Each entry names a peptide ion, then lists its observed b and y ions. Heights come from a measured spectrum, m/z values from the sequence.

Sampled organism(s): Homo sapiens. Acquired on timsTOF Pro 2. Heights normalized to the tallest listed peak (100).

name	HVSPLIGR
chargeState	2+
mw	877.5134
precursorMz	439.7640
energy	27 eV
345.224 | 54% "y3"
458.309 | 20% "y4"
534.303 | 19% "b5"
555.361 | 55% "y5"
642.393 | 100% "y6"
741.462 | 61% "y7"
//

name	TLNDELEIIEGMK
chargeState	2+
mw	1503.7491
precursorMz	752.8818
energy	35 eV
329.182 | 72% "b3"
335.175 | 47% "y3"
444.209 | 100% "b4"
464.217 | 48% "y4"
573.251 | 69% "b5"
577.301 | 49% "y5"
690.385 | 49% "y6"
815.378 | 61% "b7"
819.428 | 46% "y7"
928.462 | 49% "b8"
932.512 | 86% "y8"
1061.555 | 51% "y9"
1176.582 | 66% "y10"
1290.625 | 15% "y11"
//

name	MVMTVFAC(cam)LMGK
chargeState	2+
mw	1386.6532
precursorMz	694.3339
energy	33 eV
335.175 | 93% "y3"
362.157 | 72% "b3"
463.204 | 73% "b4"
608.289 | 74% "y5"
679.327 | 42% "y6"
826.395 | 55% "y7"
925.463 | 100% "y8"
1026.511 | 44% "y9"
1157.552 | 53% "y10"
1256.620 | 19% "y11"
//

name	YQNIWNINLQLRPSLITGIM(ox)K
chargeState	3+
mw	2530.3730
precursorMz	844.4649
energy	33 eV
292.129 | 71% "b2"
406.172 | 100% "b3"
519.256 | 52% "b4"
622.873 | 83% "y11++"
705.336 | 89% "b5"
778.920 | 89% "b12++"
819.378 | 32% "b6"
857.008 | 63% "y15++"
914.030 | 66% "y16++"
932.462 | 71% "b7"
975.554 | 65% "y9"
1007.069 | 47% "y17++"
1063.611 | 73% "y18++"
1120.633 | 57% "y19++"
//

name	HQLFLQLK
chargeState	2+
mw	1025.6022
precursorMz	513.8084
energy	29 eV
266.125 | 74% "b2"
379.209 | 79% "b3"
501.340 | 61% "y4"
526.277 | 65% "b4"
639.361 | 44% "b5"
648.408 | 62% "y5"
761.492 | 100% "y6"
767.420 | 47% "b6"
880.504 | 50% "b7"
889.551 | 43% "y7"
//

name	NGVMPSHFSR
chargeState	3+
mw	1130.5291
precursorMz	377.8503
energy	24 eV
262.151 | 64% "y2"
273.643 | 70% "y4++"
317.159 | 100% "y5++"
365.685 | 81% "y6++"
409.219 | 38% "y3"
431.205 | 79% "y7++"
546.278 | 61% "y4"
633.310 | 36% "y5"
730.363 | 51% "y6"
861.404 | 20% "y7"
//

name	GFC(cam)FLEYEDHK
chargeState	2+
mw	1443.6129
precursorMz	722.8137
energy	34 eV
365.128 | 100% "b3"
512.196 | 40% "b4"
528.241 | 75% "y4"
625.280 | 88% "b5"
691.305 | 57% "y5"
820.347 | 39% "y6"
917.386 | 39% "b7"
933.431 | 58% "y7"
1080.500 | 62% "y8"
1161.456 | 81% "b9"
1240.530 | 10% "y9"
1298.515 | 47% "b10"
//

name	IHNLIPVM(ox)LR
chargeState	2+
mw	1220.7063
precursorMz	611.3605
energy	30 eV
251.150 | 100% "b2"
365.193 | 53% "b3"
478.277 | 82% "b4"
591.361 | 63% "b5"
631.360 | 67% "y5"
688.414 | 68% "b6"
744.444 | 51% "y6"
857.528 | 45% "y7"
971.571 | 74% "y8"
1108.630 | 46% "y9"
//

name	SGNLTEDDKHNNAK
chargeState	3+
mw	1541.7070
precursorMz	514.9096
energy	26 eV
413.712 | 86% "y7++"
446.236 | 37% "y4"
535.747 | 80% "y9++"
583.295 | 31% "y5"
586.271 | 42% "y10++"
642.813 | 74% "y11++"
699.834 | 100% "y12++"
711.390 | 79% "y6"
717.305 | 71% "b7"
728.345 | 80% "y13++"
826.417 | 56% "y7"
941.444 | 26% "y8"
1070.486 | 48% "y9"
1171.534 | 47% "y10"
//

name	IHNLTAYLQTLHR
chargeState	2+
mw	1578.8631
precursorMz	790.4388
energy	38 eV
251.150 | 100% "b2"
425.262 | 55% "y3"
650.362 | 45% "b6"
654.368 | 16% "y5"
767.452 | 59% "y6"
930.516 | 39% "y7"
1001.553 | 38% "y8"
1102.600 | 15% "y9"
1329.727 | 24% "y11"
//

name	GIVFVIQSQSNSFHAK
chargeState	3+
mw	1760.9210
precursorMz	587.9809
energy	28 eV
218.150 | 57% "y2"
355.209 | 100% "y3"
502.277 | 38% "y4"
503.241 | 29% "y9++"
516.318 | 11% "b5"
567.270 | 62% "y10++"
589.309 | 42% "y5"
623.812 | 52% "y11++"
673.347 | 57% "y12++"
703.352 | 44% "y6"
746.881 | 50% "y13++"
790.384 | 74% "y7"
796.415 | 80% "y14++"
918.443 | 52% "y8"
1005.475 | 49% "y9"
1133.533 | 46% "y10"
1246.617 | 29% "y11"
//

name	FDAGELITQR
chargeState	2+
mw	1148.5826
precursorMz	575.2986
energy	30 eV
263.103 | 37% "b2"
303.178 | 47% "y2"
404.225 | 61% "y3"
517.309 | 50% "y4"
520.204 | 67% "b5"
630.393 | 83% "y5"
633.288 | 39% "b6"
759.436 | 47% "y6"
816.457 | 60% "y7"
887.495 | 100% "y8"
1002.521 | 70% "y9"
//